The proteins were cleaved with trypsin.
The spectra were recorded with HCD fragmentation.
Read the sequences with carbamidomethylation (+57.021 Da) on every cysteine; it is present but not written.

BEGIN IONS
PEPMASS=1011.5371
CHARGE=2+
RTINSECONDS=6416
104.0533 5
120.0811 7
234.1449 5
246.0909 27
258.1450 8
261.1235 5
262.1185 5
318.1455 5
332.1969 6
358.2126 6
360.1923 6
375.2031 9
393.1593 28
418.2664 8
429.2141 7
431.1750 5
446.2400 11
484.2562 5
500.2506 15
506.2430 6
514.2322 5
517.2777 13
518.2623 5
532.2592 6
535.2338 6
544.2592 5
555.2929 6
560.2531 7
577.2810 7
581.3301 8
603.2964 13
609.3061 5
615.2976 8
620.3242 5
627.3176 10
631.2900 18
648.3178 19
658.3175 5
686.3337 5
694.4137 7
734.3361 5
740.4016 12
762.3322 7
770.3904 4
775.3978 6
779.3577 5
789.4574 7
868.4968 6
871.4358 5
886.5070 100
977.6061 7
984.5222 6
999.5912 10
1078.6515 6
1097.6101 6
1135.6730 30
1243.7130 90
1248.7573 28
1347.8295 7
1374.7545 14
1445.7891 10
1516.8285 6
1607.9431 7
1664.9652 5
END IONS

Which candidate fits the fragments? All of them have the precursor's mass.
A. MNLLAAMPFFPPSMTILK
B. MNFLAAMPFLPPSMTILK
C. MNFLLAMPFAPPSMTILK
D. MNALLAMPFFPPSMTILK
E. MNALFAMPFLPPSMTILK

Selected: B, MNFLAAMPFLPPSMTILK. b and y ion matches: 4 for A, 13 for B, 6 for C, 4 for D and 10 for E.

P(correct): 99%
Peak annotations: y(8) (886.5070), y(11) (1243.7130), b(3) (393.1593), b(2) (246.0909), b(6) (648.3178), b(6)-NH3 (631.2900), y(12) (1374.7545), internal-NFLA (446.2400), internal-PPSMTI (627.3176), y(9) (999.5912), y(13) (1445.7891), internal-NFL (375.2031), b(5) (577.2810), b(5)-NH3 (560.2531), y(7) (789.4574), b(7)-NH3 (762.3322), imm F (120.0811), internal-PFL (358.2126), y(8)-H2O (868.4968), y(14) (1516.8285), internal-FLA (332.1969), b(4) (506.2430), b(7) (779.3577), internal-PPSMT (514.2322), internal-NF (262.1185), a(6) (620.3242), imm M (104.0533)
Likely interfering peptide: TGVTGPYVLGTGLILYALSK [z=2] - y(2) (234.1449), b(3) (258.1450), y(4) (418.2664), y(5) (581.3301), y(6) (694.4137), b(8) (775.3978), y(9) (977.6061), y(10) (1078.6515), y(11) (1135.6730), y(12) (1248.7573), y(13) (1347.8295), y(15) (1607.9431), y(16) (1664.9652)